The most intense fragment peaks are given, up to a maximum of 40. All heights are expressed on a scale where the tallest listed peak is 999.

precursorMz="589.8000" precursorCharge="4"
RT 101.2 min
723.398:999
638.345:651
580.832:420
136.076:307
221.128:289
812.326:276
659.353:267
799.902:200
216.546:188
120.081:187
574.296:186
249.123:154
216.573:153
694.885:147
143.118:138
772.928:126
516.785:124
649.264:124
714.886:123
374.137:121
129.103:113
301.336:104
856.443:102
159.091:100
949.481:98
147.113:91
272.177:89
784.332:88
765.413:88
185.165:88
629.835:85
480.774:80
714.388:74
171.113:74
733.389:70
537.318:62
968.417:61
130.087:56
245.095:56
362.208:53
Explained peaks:
mz,ion
147.113,y(1)+
480.774,y(7)++
537.318,y(8)++
580.832,y(9)++
638.345,y(10)++
694.885,y(11)++
723.398,y(12)++
772.928,y(13)++
649.264,b(6)+
812.326,b(7)+
968.417,b(9)+
129.103,y(1)-H2O+
130.087,y(1)-NH3+
629.835,y(10)-NH3++
714.388,y(12)-H2O++
714.886,y(12)-NH3++
784.332,a(7)+
143.118,GI-CO internal
171.113,GI internal
245.095,PM(+15.99) internal
374.137,PM(+15.99)E internal
120.081,Imm-F
136.076,Imm-Y
Best hit: APM(+15.99)EFGYVGIDSILEQMRRK (90%)
PTMs: oxidation on M3
Chemical formula: C103H166N28O31S2
Cleavages seen: 9 of 19
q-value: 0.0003
From protein: Septin-9 (Septin9, Q80UG5)
Residues: 270-289
Order not shown by the fragments: A1-G6, L14-R19

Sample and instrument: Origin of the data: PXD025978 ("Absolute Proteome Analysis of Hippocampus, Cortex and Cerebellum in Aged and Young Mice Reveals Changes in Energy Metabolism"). The specimen is from Mus musculus. The sample: strain: C57BL/10J; extract: SDS lysate, MED FASP LysC and trypsin digest. Protein digestion was performed with trypsin. For these measurements the instrument was Q Exactive HF and fragmentation was done by HCD.